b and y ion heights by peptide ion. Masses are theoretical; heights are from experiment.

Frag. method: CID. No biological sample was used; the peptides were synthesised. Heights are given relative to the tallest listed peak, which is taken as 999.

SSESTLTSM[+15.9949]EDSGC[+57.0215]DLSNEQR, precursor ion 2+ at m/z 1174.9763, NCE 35
(391.146, 60) "b_4+"
(432.220, 70) "y_3+"
(492.194, 10) "b_5+"
(546.263, 230) "y_4+"
(605.278, 110) "b_6+"
(633.295, 669) "y_5+"
(705.284, 30) "y_12++"
(706.325, 90) "b_7+"
(746.379, 460) "y_6+"
(793.357, 30) "b_8+"
(822.317, 50) "y_14++"
(861.406, 240) "y_7+"
(872.841, 70) "y_15++"
(929.383, 210) "y_16++"
(940.393, 50) "b_9+"
(979.907, 210) "y_17++"
(1021.437, 230) "y_8+"
(1069.435, 150) "b_10+"
(1078.458, 699) "y_9+"
(1087.944, 70) "y_19++"
(1131.460, 100) "y_20++"
(1165.490, 579) "y_10+"
(1184.462, 40) "b_11+"
(1271.494, 100) "b_12+"
(1280.517, 460) "y_11+"
(1328.516, 40) "b_13+"
(1409.560, 519) "y_12+"
(1488.547, 100) "b_14+"
(1556.595, 490) "y_13+"
(1603.573, 250) "b_15+"
(1643.627, 999) "y_14+"
(1716.657, 330) "b_16+"
(1744.675, 789) "y_15+"
(1803.690, 90) "b_17+"
(1857.759, 130) "y_16+"
(1917.732, 80) "b_18+"
(1958.807, 20) "y_17+"

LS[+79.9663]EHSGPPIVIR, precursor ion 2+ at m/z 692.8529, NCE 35
(281.090, 70) "b_2+"
(288.203, 120) "y_2+"
(376.245, 20) "y_7++"
(387.271, 240) "y_3+"
(443.179, 10) "b_8++"
(488.290, 999) "y_9++"
(500.355, 40) "y_4+"
(547.191, 50) "b_4+"
(549.255, 100) "b_10++"
(552.812, 250) "y_10++"
(597.408, 40) "y_5+"
(605.797, 40) "b_11++"
(636.311, 340) "y_11++"
(751.482, 370) "y_7+"
(788.297, 30) "b_7+"
(838.515, 360) "y_8+"
(885.350, 10) "b_8+"
(975.573, 40) "y_9+"
(998.434, 60) "b_9+"
(1097.503, 40) "b_10+"
(1104.616, 30) "y_10+"
(1210.587, 120) "b_11+"

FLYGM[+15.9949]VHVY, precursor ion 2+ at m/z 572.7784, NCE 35
(182.081, 10) "y_1+"
(261.160, 300) "b_2+"
(281.150, 10) "y_2+"
(418.208, 40) "y_3+"
(424.223, 70) "b_3+"
(432.707, 10) "b_7++"
(442.702, 210) "y_7++"
(481.245, 10) "b_4+"
(482.241, 90) "b_8++"
(499.244, 40) "y_8++"
(517.277, 40) "y_4+"
(628.280, 20) "b_5+"
(664.312, 20) "y_5+"
(721.334, 270) "y_6+"
(727.348, 30) "b_6+"
(864.407, 20) "b_7+"
(884.397, 999) "y_7+"
(963.476, 20) "b_8+"
(997.481, 20) "y_8+"

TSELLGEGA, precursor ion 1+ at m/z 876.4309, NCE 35
(318.130, 10) "b_3+"
(431.214, 70) "b_4+"
(446.225, 150) "y_5+"
(544.298, 360) "b_5+"
(559.309, 120) "y_6+"
(601.319, 120) "b_6+"
(688.351, 60) "y_7+"
(730.362, 999) "b_7+"
(787.383, 250) "b_8+"

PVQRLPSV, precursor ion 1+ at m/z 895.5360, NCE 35
(302.171, 30) "y_3+"
(325.187, 110) "b_3+"
(415.255, 40) "y_4+"
(481.288, 999) "b_4+"
(571.356, 100) "y_5+"
(594.372, 589) "b_5+"
(691.425, 20) "b_6+"
(699.415, 80) "y_6+"
(778.457, 260) "b_7+"
(798.483, 240) "y_7+"